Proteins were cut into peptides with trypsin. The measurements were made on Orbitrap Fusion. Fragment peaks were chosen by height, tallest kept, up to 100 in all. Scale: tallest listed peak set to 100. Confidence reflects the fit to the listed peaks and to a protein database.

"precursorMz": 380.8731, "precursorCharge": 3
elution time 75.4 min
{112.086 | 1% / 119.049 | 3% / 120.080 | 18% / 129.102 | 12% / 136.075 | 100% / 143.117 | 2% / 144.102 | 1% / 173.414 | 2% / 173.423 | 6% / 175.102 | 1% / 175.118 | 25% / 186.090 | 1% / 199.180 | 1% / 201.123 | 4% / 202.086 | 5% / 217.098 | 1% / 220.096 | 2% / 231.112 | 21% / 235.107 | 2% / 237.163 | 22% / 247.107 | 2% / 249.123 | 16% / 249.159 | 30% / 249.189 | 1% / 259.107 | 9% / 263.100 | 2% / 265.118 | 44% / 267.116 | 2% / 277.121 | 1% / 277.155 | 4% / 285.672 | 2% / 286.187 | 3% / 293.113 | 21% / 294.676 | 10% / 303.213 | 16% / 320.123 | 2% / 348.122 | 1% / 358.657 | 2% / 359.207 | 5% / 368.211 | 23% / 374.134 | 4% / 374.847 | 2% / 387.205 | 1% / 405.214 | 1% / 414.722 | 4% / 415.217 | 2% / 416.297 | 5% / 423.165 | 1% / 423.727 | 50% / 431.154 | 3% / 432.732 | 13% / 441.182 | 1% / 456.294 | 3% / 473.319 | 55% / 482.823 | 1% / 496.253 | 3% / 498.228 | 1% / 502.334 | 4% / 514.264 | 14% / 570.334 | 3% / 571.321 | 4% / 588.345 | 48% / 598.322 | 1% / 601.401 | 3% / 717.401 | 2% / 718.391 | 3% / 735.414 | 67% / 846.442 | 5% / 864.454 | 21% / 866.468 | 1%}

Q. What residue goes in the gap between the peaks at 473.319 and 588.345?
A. The gap comes to 115.026. The residue that fits is aspartate (D), residue mass 115.027.

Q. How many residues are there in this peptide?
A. Residue count: 9.

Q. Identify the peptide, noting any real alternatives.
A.
1. LYEFDGLKR - very strong

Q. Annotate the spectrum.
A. 175.118 (y1+); 303.213 (y2+); 416.297 (y3+); 473.319 (y4+); 237.163 (y4++); 588.345 (y5+); 294.676 (y5++); 735.414 (y6+); 368.211 (y6++); 864.454 (y7+); 432.732 (y7++); 514.264 (y8++); 277.155 (b2+); 286.187 (y2-NH3+); 456.294 (y4-NH3+); 570.334 (y5-H2O+); 571.321 (y5-NH3+); 285.672 (y5-H2O++); 717.401 (y6-H2O+); 718.391 (y6-NH3+); 359.207 (y6-H2O++); 846.442 (y7-H2O+); 423.727 (y7-H2O++); 249.159 (a2+); 235.107 (int FD-CO); 263.100 (int FD); 265.118 (int YE-CO); 293.113 (int YE); 320.123 (int FDG); 112.086 (immonium R-NH3); 120.080 (immonium F); 136.075 (immonium Y)

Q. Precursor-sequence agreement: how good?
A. The expected m/z is 380.8731, making the error 0.0 ppm.